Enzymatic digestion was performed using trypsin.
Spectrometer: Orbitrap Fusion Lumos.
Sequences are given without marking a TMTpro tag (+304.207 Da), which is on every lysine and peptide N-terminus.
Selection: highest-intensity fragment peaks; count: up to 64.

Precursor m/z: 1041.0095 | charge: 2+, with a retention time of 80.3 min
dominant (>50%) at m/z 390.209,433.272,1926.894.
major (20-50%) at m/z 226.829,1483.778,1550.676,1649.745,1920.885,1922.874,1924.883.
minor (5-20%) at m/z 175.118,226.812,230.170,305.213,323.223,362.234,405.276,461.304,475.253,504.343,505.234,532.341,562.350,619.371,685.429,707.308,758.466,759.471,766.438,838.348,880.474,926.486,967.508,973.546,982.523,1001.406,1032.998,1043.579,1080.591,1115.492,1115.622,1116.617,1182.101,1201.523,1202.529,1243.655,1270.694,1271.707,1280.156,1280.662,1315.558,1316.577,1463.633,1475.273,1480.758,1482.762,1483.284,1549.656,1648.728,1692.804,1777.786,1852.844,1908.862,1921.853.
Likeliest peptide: QVSFNSIYMMADSGAR
Estimated confidence: 99%
Competing matches: none found
PTMs: only the fixed ones
Theoretical neutral mass: 2080.0042 Da
Error: +0.1 ppm
Order taken from the database: M10-A11, S13-A15
Fragment matches:
175.118,y1
305.213,cleaved tag
390.209,y4
405.276,a1
433.272,b1
504.343,a2
505.234,y5
532.341,b2
619.371,b3
707.308,y7
766.438,b4
838.348,y8
880.474,b5
967.508,b6
1001.406,y9
1080.591,b7
1201.523,y11
1202.529,y11 iso1
1243.655,b8
1315.558,y12
1549.656,y14
1648.728,y15